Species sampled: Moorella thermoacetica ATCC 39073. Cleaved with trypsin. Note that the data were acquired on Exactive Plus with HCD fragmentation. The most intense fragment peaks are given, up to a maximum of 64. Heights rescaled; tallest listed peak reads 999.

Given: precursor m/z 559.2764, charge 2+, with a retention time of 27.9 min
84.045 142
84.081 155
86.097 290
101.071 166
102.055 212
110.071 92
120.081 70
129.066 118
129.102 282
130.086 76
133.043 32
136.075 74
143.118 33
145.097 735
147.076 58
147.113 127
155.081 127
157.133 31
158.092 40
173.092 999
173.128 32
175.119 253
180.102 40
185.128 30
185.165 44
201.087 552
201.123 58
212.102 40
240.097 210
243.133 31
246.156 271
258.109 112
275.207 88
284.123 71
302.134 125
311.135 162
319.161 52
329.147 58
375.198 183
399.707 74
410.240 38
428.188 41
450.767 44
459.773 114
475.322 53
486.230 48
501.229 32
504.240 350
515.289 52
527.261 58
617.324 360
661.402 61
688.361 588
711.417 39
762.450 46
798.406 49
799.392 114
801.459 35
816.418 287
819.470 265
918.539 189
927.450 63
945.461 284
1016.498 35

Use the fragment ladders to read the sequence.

Since the precursor at m/z 559.2764 has charge 2+, its neutral mass is 1116.538 Da.

y series, C-terminal end first, starting from the mass of water plus a proton (19.018):
y1 175.119: +156.101 = R
y2 246.156: +71.037 = A
y3 375.198: +129.042 = E
y4 504.240: +129.042 = E
y5 617.324: +113.084 = L/I
y6 688.361: +71.037 = A
y7 816.418: +128.057 = Q
y8 945.461: +129.043 = E
y9 1016.498: +71.037 = A
From: last y ion; to: whole peptide (MH+); difference: 101.05 = T

Reading the b ions from the N-terminus, with a proton (1.007) as the start:
b2 173.092: +172.085 = possibly A + T
b3 302.134: +129.042 = E
b5 501.229: +199.095 = possibly A + Q

The match is the peptide TAEQALEEAR. Its calculated mass is 1116.541 Da. The masses do not tell L from I, so that choice is not read from the ladders.

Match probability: 99%
Annotated peaks:
* 173.092 = b2
* 145.097 = a2
* 688.361 = y6
* 201.087 = AE internal
* 617.324 = y5
* 504.240 = y4
* 86.097 = imm L/I
* 816.418 = y7
* 945.461 = y8
* 246.156 = y2
* 175.119 = y1
* 102.055 = imm E
* 240.097 = EQ-H2O internal
* 375.198 = y3
* 101.071 = imm Q
* 311.135 = AEQ-H2O internal
* 84.045 = imm E-H2O
* 155.081 = b2-H2O
* 302.134 = b3
* 799.392 = y7-NH3
* 258.109 = EQ internal
* 399.707 = y7-H2O²⁺
* 284.123 = b3-H2O
* 927.450 = y8-H2O
* 329.147 = AEQ internal
* 798.406 = y7-H2O
* 486.230 = y4-H2O
* 158.092 = y1-NH3
* 1016.498 = y9
* 501.229 = b5
* 243.133 = LE internal
* 157.133 = AL-CO internal
* 185.128 = AL internal